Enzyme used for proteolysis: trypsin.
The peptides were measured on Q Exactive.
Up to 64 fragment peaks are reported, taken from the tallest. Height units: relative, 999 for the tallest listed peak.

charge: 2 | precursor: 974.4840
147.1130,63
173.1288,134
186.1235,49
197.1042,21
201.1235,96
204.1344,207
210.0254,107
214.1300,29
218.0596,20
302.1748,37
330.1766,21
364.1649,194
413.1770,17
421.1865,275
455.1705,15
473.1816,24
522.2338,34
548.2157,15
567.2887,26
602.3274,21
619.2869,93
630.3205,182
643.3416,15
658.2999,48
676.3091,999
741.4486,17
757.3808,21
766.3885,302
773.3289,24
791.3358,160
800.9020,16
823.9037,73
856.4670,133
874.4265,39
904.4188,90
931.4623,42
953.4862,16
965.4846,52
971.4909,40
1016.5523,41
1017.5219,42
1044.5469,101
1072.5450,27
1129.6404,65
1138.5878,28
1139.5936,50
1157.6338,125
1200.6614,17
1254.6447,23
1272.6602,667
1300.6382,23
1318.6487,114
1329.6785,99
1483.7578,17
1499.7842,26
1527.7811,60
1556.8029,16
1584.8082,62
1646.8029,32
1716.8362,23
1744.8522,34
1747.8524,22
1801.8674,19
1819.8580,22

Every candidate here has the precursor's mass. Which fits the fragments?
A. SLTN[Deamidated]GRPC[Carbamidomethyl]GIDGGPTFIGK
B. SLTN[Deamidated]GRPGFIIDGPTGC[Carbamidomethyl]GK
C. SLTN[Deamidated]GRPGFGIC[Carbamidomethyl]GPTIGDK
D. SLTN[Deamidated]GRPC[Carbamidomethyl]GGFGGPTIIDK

Candidate B. b and y ion matches: 13 for A, 26 for B, 13 for C and 11 for D.

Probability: 99%
Fragment assignments:
ion	m/z
y1	147.1130
y2	204.1344
y3	364.1649
y4	421.1865
y5	522.2338
y6	619.2869
y7	676.3091
y8	791.3358
y9	904.4188
y13	1318.6487
y15^2	766.3885
y16	1646.8029
y16^2	823.9037
y17	1747.8524
y17^2	874.4265
b2	201.1235
b3	302.1748
b6	630.3205
b9	931.4623
b10	1044.5469
b11	1157.6338
b12	1272.6602
b13	1329.6785
b15	1527.7811
b16	1584.8082
b18	1801.8674
y2-18	186.1235
y7-18	658.2999
y8-18	773.3289
y13-18	1300.6382
y15-18^2	757.3808
b12-18	1254.6447
a2	173.1288
a6	602.3274
a10	1016.5523
a11	1129.6404
a15	1499.7842
a16	1556.8029
prec-18^2	965.4846
internal GR	214.1300
internal GC[Carbamidomethyl]	218.0596
internal PTGC[Carbamidomethyl]G	473.1816
internal PGFIID	643.3416